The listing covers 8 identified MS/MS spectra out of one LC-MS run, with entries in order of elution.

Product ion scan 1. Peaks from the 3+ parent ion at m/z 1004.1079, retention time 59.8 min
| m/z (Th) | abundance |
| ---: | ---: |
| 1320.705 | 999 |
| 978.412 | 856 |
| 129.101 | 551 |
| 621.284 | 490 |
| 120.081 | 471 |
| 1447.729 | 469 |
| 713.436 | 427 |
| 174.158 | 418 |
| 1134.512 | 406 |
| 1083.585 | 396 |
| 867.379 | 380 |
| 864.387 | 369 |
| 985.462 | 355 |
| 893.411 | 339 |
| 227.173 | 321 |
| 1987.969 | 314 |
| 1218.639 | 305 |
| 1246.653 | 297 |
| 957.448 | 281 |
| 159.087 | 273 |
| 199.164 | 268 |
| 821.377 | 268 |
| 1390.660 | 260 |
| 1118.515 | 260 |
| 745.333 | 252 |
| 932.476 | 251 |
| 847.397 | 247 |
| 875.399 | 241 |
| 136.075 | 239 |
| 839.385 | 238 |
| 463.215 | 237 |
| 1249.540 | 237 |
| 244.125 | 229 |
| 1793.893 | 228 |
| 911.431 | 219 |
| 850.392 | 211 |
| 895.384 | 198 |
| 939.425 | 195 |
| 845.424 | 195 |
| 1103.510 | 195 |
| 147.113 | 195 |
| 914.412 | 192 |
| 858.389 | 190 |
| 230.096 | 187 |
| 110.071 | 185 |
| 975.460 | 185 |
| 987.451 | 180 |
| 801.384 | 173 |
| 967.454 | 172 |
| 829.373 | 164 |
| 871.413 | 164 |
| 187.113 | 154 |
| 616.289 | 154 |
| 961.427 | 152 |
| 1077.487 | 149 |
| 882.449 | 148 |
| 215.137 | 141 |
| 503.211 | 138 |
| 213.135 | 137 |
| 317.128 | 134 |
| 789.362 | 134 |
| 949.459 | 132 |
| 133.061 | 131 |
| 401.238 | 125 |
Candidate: MGQWLEMEIGITGGEEDGVNNEGTSNDK (fairly high)
Peak identities:
129.101 y1-H2O
147.113 y1
244.125 y2-H2O
317.128 b3
463.215 y4
503.211 b4
616.289 b5
621.284 y6
745.333 b6
864.387 y8
978.412 y9
1077.487 y10
1118.515 b9
1134.512 y11
1249.540 y12

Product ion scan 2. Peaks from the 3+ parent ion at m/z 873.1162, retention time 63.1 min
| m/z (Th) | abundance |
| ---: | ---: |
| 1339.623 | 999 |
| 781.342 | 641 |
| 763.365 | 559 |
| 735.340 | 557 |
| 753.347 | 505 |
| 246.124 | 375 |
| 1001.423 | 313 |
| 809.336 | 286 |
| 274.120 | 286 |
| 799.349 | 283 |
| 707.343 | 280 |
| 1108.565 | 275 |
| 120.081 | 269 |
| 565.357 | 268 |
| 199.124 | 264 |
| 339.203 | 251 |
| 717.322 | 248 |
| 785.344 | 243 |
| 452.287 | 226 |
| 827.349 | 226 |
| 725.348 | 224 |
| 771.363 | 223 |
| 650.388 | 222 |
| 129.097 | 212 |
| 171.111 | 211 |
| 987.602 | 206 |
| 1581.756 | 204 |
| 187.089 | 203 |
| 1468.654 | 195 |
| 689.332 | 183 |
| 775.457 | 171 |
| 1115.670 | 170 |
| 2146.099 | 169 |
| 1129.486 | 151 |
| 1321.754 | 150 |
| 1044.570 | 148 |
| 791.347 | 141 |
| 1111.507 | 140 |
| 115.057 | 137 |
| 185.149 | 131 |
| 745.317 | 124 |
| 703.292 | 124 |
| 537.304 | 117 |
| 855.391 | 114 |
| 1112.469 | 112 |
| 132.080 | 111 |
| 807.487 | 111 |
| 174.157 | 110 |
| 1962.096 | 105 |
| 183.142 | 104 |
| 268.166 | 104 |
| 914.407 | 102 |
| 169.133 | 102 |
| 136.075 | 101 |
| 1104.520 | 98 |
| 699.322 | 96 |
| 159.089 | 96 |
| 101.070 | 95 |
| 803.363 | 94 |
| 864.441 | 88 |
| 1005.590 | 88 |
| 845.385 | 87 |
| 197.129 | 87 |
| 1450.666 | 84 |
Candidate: SWPTPVAALIIEPIQSEGGDNHASK (fairly high)
Peak identities:
101.070 imm. Q
159.089 imm. W
246.124 a2
268.166 internal PVA
274.120 b2
339.203 internal PIQ
452.287 internal PVAAL
537.304 internal PTPVAA
785.344 y8
914.407 y9
1001.423 y10
1112.469 y11-NH3
1129.486 y11
1339.623 y13
1450.666 y14-H2O
1468.654 y14
1581.756 y15
2146.099 y21

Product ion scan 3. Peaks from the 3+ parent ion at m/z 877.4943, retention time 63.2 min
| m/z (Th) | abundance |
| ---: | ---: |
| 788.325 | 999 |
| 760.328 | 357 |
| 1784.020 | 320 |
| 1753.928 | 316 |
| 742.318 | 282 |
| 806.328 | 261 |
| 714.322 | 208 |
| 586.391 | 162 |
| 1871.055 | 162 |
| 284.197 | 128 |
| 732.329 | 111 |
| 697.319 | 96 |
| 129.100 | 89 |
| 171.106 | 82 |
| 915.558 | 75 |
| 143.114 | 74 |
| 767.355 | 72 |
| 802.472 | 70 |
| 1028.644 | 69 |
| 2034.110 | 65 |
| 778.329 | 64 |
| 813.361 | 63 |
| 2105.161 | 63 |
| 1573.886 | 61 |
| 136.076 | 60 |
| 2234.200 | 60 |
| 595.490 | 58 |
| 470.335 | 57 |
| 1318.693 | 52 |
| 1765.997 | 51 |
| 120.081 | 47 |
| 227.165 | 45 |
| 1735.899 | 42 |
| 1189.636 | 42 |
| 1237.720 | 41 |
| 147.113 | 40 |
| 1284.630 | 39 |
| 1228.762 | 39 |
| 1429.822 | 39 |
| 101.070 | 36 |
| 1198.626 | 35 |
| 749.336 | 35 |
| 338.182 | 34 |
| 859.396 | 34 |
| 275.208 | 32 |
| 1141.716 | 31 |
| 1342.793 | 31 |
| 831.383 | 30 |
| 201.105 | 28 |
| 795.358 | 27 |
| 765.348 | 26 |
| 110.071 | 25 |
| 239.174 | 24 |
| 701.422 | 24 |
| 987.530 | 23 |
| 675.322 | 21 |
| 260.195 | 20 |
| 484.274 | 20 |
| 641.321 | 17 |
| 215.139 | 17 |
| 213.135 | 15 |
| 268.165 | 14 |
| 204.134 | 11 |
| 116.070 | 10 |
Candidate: GILLEAYSPLGSSNSLLLTDPTIKK (high)
Peak identities:
136.076 imm. Y
147.113 y1
268.165 internal PLG
275.208 y2
284.197 b3
586.391 y5
701.422 y6
802.472 y7
915.558 y8
1028.644 y9
1141.716 y10
1228.762 y11
1342.793 y12
1429.822 y13
1573.886 y15
1765.997 y17-H2O
1784.020 y17
1871.055 y18
2034.110 y19
2105.161 y20
2234.200 y21

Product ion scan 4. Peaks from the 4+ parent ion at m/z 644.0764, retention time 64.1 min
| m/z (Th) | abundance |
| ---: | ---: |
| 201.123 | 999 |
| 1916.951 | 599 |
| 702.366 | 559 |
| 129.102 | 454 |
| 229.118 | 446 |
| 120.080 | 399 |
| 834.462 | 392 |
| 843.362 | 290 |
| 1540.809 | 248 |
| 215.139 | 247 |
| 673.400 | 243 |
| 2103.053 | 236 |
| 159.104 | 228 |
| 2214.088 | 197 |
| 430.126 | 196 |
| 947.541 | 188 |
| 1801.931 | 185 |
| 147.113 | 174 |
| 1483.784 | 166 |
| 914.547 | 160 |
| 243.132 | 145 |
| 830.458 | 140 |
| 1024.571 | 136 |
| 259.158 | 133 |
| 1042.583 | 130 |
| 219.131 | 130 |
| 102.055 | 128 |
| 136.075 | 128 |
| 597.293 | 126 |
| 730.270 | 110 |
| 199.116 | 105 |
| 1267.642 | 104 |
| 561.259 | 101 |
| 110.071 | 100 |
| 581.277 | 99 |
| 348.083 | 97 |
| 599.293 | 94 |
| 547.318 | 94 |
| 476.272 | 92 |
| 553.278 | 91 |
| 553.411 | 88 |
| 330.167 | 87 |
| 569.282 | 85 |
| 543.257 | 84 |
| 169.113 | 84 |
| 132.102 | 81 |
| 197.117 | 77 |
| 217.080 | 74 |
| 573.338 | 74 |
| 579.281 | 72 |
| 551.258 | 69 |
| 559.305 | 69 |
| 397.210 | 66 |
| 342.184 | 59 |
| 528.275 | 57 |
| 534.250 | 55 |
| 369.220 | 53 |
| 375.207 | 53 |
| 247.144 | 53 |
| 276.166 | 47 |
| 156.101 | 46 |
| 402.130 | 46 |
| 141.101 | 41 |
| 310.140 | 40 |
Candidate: DLLESVDNFGHALNAFKPETVEK (fairly high)
Peak identities:
102.055 imm. E
110.071 imm. H
120.080 imm. F
129.102 y1-H2O
147.113 y1
201.123 a2
215.139 internal LE-CO
217.080 internal ES
229.118 b2
243.132 internal LE
330.167 internal LES
476.272 y4
702.366 y6
830.458 y7
1483.784 y13
1540.809 y14
1801.931 y16
1916.951 y17
2103.053 y19
2214.088 y20-H2O

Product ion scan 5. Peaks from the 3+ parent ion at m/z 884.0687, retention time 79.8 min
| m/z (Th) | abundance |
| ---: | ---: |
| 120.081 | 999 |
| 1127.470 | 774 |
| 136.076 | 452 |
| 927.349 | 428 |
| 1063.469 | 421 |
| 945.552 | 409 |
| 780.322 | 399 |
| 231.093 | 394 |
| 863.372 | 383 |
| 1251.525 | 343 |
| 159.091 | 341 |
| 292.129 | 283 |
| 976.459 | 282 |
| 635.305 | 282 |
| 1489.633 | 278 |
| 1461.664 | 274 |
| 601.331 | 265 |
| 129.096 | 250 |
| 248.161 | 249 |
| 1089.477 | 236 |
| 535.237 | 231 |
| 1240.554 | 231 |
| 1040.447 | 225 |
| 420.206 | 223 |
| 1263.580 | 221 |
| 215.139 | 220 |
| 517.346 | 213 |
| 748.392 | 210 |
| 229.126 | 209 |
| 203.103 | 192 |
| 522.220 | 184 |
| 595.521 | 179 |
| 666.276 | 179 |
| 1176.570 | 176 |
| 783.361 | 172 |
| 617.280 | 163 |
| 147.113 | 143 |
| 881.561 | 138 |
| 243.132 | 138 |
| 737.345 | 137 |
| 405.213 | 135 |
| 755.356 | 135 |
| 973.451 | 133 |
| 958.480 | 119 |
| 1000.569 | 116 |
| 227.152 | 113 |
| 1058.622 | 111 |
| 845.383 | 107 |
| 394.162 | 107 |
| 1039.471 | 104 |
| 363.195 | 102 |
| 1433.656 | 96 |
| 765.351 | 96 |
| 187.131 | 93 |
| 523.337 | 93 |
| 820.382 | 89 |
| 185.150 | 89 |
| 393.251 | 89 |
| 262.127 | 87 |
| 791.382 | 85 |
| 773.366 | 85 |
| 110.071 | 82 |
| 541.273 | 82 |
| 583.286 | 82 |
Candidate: TEYQLLDIDDGFLSLM[Oxidation]NMDGDTK (high)
Peak identities:
120.081 imm. F
136.076 imm. Y
147.113 y1
203.103 a2
231.093 b2
248.161 y2
292.129 internal YQ
394.162 b3
405.213 internal YQL
420.206 y4
522.220 b4
535.237 y5
635.305 b5
666.276 y6
748.392 b6
780.322 y7
927.349 y8
958.480 b8-H2O
1040.447 y9
1063.469 y10-CH4SO
1127.470 y10
1240.554 y11
1263.580 b11

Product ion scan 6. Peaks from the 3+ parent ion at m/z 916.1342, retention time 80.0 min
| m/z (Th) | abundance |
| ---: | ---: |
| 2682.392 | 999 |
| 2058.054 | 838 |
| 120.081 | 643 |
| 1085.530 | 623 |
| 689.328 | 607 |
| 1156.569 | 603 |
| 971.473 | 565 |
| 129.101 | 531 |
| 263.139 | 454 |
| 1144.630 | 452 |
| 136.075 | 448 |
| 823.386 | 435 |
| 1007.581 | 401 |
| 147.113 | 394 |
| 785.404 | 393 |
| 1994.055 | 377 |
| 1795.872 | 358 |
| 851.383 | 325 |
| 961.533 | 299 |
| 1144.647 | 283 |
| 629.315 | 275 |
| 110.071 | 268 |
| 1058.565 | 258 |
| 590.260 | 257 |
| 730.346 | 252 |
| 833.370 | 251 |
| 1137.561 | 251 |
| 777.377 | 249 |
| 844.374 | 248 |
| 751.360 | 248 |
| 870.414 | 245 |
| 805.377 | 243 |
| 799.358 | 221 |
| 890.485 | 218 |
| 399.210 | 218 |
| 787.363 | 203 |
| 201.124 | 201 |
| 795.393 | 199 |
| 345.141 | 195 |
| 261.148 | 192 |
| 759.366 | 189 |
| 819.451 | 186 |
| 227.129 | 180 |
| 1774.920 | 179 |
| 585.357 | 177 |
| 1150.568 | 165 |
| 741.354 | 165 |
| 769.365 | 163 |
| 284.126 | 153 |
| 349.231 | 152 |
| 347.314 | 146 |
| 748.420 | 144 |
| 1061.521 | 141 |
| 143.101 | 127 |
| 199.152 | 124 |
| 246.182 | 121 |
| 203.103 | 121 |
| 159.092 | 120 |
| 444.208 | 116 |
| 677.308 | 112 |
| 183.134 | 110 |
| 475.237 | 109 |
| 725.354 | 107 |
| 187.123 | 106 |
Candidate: KGSMADVPADLM[Oxidation]EQIHGLETLFTVK (fairly high)
Peak identities:
110.071 imm. H
120.081 imm. F
129.101 y1-H2O
147.113 y1
246.182 y2
284.126 internal PAD
475.237 b5
590.260 b6
689.328 b7
769.365 b8-NH3
819.451 y7-H2O
870.414 b16++
1007.581 y9
1085.530 b11
1144.630 y10
1774.920 y15
1994.055 y18-CH4SO
2058.054 y18
Apparently also in the isolation window: TENVLAEIAAAYPEVLK, charge 2, m/z 916.00; its peaks: b3 345.141, b4 444.208, y5 585.357, y6 748.420, y9 961.533

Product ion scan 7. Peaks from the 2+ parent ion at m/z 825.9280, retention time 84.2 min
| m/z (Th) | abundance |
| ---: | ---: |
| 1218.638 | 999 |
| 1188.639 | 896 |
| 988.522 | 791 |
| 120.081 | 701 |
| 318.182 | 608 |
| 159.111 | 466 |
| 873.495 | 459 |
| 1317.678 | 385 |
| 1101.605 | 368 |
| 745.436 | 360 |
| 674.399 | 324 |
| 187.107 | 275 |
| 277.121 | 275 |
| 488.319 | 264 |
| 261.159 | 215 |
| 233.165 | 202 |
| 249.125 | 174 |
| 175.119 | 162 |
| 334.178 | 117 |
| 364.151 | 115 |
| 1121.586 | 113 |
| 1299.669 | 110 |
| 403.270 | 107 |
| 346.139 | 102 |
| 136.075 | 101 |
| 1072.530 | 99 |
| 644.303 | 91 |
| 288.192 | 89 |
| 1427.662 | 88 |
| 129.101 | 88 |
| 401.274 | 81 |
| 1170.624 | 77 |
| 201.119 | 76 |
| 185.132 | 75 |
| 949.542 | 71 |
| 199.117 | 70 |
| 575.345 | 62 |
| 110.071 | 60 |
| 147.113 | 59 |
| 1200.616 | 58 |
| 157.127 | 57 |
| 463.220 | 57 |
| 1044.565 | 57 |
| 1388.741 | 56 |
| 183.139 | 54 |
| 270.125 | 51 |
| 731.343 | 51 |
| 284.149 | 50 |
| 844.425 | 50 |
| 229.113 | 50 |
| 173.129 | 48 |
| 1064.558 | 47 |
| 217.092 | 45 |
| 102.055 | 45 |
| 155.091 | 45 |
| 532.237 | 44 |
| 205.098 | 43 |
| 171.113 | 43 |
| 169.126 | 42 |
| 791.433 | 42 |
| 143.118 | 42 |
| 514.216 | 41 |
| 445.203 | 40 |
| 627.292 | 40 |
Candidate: SVFESLDQAWSLLR (high)
Peak identities:
102.055 imm. E
120.081 imm. F
159.111 a2
175.119 y1
187.107 b2
249.125 internal FE-CO
277.121 internal FE
334.178 b3
346.139 internal FES-H2O
364.151 internal FES
463.220 b4
488.319 y4
532.237 b5-H2O
674.399 y5
745.436 y6
873.495 y7
988.522 y8
1101.605 y9
1170.624 y10-H2O
1188.639 y10
1299.669 y11-H2O
1317.678 y11

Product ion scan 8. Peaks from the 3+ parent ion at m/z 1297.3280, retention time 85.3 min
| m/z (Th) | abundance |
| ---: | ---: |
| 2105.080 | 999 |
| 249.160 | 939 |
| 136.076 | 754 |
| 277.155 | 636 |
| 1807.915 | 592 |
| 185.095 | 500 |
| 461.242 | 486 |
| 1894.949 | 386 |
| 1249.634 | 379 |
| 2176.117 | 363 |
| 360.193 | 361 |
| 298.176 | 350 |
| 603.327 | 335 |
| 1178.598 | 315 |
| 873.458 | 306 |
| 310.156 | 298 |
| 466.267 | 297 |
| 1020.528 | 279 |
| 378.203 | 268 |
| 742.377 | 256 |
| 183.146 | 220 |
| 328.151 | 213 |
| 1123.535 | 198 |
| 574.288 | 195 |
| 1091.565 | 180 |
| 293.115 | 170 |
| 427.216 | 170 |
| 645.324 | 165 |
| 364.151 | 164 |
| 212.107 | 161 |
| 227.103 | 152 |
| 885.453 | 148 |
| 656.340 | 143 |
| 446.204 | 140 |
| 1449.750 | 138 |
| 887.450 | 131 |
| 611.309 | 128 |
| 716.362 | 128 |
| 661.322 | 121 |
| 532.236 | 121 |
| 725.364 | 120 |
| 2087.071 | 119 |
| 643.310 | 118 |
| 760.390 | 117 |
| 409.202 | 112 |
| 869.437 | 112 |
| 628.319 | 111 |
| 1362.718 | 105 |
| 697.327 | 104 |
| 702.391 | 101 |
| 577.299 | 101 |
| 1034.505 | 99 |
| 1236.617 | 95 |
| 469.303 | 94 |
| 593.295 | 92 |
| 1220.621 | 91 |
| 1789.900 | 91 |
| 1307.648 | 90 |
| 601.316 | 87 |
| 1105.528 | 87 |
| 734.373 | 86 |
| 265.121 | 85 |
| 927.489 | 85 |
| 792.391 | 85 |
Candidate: LYTTPETVFSVYEALAPISPNFSIASAFGNVHGVYK (fairly high)
Peak identities:
136.076 imm. Y
227.103 internal PE
249.160 a2
265.121 internal YT
277.155 b2
293.115 internal YE
298.176 internal PIS
328.151 internal TPE
360.193 b3-H2O
364.151 internal YEA
378.203 b3
427.216 internal PETV
446.204 internal SPNF
461.242 b4-H2O
466.267 y4
574.288 internal PETVF
603.327 y5
656.340 internal PISPNF
661.322 internal PETVFS
702.391 y6
873.458 y8
887.450 b8-H2O
1020.528 y9
1091.565 y10
1178.598 y11
1220.621 b11-H2O
1249.634 y12
1362.718 y13
1449.750 y14
1789.900 y17-H2O
1807.915 y17
1894.949 y18
2087.071 y20-H2O
2105.080 y20
2176.117 y21

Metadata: The proteins underwent trypsin digestion.